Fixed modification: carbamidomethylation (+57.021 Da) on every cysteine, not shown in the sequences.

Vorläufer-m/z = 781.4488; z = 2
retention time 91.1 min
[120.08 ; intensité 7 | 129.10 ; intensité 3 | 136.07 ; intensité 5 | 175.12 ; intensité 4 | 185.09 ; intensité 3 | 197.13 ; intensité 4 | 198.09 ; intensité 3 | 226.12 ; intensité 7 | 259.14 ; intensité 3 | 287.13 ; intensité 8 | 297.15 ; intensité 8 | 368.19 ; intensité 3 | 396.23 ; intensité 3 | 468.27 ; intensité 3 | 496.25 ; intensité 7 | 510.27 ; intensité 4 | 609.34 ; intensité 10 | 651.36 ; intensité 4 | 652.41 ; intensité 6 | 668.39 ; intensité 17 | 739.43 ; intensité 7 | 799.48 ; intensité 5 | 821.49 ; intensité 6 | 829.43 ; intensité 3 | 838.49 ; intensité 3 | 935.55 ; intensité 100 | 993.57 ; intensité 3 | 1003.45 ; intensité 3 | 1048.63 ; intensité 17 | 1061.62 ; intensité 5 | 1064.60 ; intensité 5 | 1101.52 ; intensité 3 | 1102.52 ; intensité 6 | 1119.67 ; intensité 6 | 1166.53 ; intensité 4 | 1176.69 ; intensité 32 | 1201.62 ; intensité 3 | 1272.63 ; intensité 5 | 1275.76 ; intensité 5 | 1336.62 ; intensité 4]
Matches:
- GTGAVGALPVAPPWIR	99%
PTMs: none
Monoisotopic mass: 1560.8776 Da
Precursor error: +3.5 ppm
Bonds covered: 9 of 15
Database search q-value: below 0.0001
Source protein: Non-specific serine/threonine protein kinase (TGME49_268370, S8F440)
Protein positions: 5078-5093
Fragment matches:
- y1, 175.12
- int(PV), 197.13
- b3-H2O, 198.09
- a4, 259.14
- b4, 287.13
- b5-H2O, 368.19
- y8++, 468.27
- b7-H2O, 496.25
- b8-H2O, 609.34
- y5-NH3, 651.36
- y5, 668.39
- y6, 739.43
- y7, 838.49
- y8, 935.55
- y9, 1048.63
- y10, 1119.67
- y11, 1176.69
- y12, 1275.76

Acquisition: Organism: Toxoplasma gondii ME49. Experimental condition: strain: ME49; extract: in-gel tryptic digest. Peptides were generated by digestion with trypsin. Instrument: Orbitrap Eclipse.